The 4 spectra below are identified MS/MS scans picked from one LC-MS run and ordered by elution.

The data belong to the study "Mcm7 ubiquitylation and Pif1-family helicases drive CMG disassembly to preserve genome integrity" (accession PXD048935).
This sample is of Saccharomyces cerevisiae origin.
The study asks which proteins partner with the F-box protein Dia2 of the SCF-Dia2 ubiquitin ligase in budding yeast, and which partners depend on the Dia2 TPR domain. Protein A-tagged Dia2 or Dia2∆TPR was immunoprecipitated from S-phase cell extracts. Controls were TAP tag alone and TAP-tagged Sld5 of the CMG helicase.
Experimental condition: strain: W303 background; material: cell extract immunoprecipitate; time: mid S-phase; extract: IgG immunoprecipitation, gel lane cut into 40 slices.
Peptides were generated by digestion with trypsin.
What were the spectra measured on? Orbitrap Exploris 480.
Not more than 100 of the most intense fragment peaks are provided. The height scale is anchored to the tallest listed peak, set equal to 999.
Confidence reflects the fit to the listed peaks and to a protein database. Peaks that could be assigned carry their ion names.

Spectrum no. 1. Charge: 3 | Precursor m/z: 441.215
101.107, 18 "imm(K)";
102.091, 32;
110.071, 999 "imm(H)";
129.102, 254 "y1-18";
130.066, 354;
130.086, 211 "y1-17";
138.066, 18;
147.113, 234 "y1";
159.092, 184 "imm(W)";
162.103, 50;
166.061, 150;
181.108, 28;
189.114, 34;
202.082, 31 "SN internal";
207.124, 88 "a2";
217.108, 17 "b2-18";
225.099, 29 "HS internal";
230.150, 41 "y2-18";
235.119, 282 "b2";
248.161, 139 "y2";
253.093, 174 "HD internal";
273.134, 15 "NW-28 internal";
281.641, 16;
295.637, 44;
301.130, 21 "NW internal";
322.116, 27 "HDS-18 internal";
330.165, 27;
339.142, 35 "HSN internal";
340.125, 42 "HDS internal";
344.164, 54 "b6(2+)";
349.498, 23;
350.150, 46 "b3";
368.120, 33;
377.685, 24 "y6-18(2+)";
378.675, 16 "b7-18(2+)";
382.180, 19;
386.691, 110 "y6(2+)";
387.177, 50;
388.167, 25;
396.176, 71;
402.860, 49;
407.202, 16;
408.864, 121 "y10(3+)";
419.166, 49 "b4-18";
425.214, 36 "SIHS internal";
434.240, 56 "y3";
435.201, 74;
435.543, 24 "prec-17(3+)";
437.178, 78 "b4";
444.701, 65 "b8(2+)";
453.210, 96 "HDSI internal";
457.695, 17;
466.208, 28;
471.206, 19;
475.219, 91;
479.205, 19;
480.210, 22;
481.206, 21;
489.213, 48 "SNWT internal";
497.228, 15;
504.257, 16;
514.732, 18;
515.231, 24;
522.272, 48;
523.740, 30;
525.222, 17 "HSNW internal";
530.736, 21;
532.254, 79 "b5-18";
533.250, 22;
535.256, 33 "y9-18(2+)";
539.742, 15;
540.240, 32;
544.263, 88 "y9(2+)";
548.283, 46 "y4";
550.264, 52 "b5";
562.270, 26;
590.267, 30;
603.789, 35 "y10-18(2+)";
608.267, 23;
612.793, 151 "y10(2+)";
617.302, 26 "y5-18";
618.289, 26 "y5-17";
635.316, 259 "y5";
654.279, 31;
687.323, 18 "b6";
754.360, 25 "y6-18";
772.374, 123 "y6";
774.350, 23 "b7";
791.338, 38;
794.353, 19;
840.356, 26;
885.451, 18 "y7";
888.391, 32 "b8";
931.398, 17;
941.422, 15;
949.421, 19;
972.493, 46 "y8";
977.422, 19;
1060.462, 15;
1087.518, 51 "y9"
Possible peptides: {"PHDSIHSNWTK": 0.99}
Modified residues: none; Matched intensity: 72%; Backbone bonds with an ion: 10 of 10; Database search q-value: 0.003; Order taken from the database: none

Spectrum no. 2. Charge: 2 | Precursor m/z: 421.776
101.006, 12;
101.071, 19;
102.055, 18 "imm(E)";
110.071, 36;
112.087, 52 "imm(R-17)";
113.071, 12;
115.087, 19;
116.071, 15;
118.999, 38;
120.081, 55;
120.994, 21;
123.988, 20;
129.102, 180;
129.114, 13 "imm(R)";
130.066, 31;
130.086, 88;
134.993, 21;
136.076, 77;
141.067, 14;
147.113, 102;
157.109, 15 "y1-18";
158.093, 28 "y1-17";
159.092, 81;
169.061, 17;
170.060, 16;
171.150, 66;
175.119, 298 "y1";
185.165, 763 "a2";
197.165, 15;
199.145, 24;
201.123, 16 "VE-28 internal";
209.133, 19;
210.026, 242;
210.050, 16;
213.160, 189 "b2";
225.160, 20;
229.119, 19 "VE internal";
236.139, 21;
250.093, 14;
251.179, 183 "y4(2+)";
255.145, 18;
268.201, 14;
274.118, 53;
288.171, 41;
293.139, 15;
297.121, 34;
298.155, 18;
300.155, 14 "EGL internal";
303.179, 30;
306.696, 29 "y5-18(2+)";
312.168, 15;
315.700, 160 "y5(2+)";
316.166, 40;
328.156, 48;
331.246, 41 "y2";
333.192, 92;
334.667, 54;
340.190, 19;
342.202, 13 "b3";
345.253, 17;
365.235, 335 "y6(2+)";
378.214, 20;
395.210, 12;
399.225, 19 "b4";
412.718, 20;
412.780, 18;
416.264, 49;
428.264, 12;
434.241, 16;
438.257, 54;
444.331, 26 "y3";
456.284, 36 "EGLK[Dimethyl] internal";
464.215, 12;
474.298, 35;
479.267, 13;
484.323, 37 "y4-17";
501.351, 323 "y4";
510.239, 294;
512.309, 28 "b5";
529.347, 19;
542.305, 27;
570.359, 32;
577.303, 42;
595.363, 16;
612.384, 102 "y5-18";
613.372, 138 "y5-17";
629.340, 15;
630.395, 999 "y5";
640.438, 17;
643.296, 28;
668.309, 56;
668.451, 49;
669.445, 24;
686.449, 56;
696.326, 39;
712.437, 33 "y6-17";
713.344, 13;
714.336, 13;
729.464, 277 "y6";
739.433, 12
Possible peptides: {"LVEGLK[Dimethyl]R": 0.90}
Modified residues: dimethylation on K6; Matched intensity: 60%; Backbone bonds with an ion: 6 of 6; Order taken from the database: none

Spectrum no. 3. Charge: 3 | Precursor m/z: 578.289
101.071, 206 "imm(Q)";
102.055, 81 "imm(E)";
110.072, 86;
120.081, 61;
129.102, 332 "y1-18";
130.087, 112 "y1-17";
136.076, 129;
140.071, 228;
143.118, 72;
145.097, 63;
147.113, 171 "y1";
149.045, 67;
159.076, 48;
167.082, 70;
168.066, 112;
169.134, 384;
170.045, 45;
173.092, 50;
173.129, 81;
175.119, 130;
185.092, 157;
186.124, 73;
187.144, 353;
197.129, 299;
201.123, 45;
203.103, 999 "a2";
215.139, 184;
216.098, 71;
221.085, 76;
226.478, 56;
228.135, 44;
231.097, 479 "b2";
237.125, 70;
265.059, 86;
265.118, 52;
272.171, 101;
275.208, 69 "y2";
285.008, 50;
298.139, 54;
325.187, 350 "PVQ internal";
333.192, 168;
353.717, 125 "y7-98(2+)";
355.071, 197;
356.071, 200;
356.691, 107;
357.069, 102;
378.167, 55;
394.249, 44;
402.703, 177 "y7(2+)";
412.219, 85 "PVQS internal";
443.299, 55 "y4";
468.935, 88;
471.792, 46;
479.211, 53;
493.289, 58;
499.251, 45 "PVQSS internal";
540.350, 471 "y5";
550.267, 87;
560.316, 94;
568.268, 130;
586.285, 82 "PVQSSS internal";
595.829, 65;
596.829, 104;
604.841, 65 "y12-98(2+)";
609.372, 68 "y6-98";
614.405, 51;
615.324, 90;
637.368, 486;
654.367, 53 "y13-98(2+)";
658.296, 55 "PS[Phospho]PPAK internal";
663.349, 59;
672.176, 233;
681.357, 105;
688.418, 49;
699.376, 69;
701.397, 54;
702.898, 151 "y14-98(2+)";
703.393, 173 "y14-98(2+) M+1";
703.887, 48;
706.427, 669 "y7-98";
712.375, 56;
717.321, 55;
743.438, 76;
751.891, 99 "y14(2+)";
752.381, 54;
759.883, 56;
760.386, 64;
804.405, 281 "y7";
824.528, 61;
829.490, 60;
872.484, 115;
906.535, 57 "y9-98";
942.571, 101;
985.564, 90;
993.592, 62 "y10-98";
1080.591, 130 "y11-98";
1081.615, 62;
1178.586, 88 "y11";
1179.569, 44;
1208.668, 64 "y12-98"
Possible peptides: {"TEPVQSSSLPS[Phospho]PPAKK": 0.99}
Modified residues: phosphorylation on S11; Matched intensity: 45%; Backbone bonds with an ion: 7 of 15; Order taken from the database: T1-E2, P3-Q5, S6-L9, P10-S11, P13-A14

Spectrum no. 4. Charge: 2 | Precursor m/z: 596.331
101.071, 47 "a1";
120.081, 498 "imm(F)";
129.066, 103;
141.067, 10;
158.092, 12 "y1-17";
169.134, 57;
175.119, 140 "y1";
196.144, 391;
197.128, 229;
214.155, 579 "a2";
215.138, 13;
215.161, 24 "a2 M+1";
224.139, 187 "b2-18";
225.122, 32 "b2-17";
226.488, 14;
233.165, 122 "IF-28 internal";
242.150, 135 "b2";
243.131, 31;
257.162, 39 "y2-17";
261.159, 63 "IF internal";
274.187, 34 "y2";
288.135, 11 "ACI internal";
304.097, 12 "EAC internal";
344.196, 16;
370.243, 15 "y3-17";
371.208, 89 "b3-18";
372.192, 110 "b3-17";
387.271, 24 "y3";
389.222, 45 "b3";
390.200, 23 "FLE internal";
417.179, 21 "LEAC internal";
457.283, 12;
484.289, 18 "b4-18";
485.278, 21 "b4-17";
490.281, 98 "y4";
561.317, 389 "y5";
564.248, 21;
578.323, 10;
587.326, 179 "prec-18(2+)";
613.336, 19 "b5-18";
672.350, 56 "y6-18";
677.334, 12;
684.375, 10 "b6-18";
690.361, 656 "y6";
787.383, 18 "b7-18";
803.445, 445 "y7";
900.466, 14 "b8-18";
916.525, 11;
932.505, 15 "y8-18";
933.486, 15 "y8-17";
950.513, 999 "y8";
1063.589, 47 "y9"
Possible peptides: {"QIFLEACIVR": 0.99}
Modified residues: none; Matched intensity: 85%; Backbone bonds with an ion: 9 of 9; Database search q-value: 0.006; Order taken from the database: none